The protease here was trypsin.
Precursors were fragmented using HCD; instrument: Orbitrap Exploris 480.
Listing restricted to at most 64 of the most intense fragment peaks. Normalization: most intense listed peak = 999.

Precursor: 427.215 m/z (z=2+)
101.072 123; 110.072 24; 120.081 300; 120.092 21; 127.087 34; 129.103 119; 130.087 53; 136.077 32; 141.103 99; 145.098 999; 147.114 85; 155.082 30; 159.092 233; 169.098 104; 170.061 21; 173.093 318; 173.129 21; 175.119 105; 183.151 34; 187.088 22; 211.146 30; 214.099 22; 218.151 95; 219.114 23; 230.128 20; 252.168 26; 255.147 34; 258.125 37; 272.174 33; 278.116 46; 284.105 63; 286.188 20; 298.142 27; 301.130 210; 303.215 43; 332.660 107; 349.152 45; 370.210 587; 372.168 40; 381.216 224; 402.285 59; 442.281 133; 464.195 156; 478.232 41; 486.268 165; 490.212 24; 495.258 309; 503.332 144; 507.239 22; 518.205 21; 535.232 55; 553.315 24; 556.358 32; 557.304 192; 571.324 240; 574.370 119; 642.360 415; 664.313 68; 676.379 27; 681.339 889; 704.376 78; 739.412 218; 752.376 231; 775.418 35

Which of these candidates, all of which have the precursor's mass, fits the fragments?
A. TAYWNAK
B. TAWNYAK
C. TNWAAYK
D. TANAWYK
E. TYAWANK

TAWNYAK, labeled B. b and y ions matched: 5 for A, 7 for B, 3 for C, 4 for D and 2 for E.

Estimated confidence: 0.99
Identified fragments:
m/z 129.103: y1-H2O
m/z 130.087: y1-NH3
m/z 136.077: Imm-Y
m/z 145.098: a2
m/z 147.114: y1
m/z 155.082: b2-H2O
m/z 159.092: Imm-W
m/z 173.093: b2
m/z 218.151: y2
m/z 230.128: internal-AW-CO
m/z 258.125: internal-AW
m/z 278.116: internal-NY
m/z 301.130: internal-WN
m/z 332.660: y5-NH3++
m/z 349.152: internal-NYA
m/z 372.168: internal-AWN
m/z 381.216: y3
m/z 464.195: internal-WNY
m/z 478.232: y4-NH3
m/z 495.258: y4
m/z 535.232: internal-AWNY
m/z 664.313: y5-NH3
m/z 681.339: y5
m/z 752.376: y6
Looks chimeric with: TRLDAFATVKR (3+, m/z 426.58): y1 175.119, y2 303.215, y3 402.285, b4 486.268, y4 503.332, b5 557.304, y5 574.370, b6 704.376, b7 775.418